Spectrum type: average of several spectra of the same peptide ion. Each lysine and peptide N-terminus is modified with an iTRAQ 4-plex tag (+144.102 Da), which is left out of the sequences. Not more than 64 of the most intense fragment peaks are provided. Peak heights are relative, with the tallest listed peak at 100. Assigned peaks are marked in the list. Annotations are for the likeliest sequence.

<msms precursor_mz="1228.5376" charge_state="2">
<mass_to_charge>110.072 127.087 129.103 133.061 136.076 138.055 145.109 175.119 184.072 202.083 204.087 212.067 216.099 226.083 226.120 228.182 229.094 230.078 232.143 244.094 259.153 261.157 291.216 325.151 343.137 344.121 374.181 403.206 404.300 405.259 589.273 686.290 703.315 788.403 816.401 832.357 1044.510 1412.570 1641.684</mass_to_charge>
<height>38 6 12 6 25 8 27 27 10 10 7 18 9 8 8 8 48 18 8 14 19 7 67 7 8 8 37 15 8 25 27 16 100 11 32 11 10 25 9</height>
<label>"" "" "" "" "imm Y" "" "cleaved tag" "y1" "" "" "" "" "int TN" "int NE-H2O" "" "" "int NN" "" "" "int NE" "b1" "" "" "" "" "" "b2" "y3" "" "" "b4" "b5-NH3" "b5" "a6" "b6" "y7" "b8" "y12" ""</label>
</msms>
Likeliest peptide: NDTNNILDSSYNEEGNENNR
Conf.: 0.90
PTMs: only the fixed ones | Molecular formula: C94[13C]3H150N31[15N]O43 | Share of listed intensity explained: 61% | Cleavages seen: 9 of 19 | Order not shown by the fragments: T3-N4, L7-D8, S9-E13, E14-E17

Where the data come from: Biological source: Plasmodium falciparum. Fragmentation method: HCD.